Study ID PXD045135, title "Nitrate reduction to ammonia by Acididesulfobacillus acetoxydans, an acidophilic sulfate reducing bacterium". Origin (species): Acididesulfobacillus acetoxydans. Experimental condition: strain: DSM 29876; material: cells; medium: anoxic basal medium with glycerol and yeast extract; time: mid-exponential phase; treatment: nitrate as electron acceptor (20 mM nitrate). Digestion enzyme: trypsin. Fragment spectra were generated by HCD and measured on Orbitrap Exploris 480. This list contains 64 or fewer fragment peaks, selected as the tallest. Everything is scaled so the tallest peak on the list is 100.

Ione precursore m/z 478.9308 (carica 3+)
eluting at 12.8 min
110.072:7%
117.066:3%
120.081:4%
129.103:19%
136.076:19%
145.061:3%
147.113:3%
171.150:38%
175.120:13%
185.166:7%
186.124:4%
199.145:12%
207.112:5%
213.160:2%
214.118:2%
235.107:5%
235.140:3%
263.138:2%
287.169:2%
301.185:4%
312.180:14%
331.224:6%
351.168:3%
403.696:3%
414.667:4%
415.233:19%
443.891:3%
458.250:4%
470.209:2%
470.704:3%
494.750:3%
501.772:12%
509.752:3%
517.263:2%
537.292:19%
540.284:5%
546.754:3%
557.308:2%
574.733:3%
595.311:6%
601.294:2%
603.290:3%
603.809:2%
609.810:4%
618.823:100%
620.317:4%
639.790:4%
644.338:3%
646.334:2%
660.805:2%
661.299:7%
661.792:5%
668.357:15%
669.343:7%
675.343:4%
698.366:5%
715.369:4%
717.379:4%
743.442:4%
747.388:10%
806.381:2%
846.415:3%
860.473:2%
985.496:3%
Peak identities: y1 175.120 | y2 331.224 | y9++ 501.772 | y10++ 537.292 | y11++ 618.823 | y12++ 668.357 | b2 199.145 | y6-NH3 698.366 | b4-H2O 415.233 | a2 171.150 | int YA-CO 207.112 | int YA 235.107 | int VY 263.138 | imm(Y) 136.076
Suggested sequence: VVYASSLASPERR
Probability: 99%
Alternative assignments: none
Elemental formula: C62H103N19O20; Calculated mass: 1433.7627 Da; Precursor mass error: +5.5 ppm; Explained intensity: 56%; Backbone bonds with an ion: 6 of 12; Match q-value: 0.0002; Protein: Phosphoprotein phosphatase (DEACI_0836, A0A8S0Y458); Position in protein: 81-93; Taxon: Acididesulfobacillus acetoxydans; Neutral mass: 1433.771 Da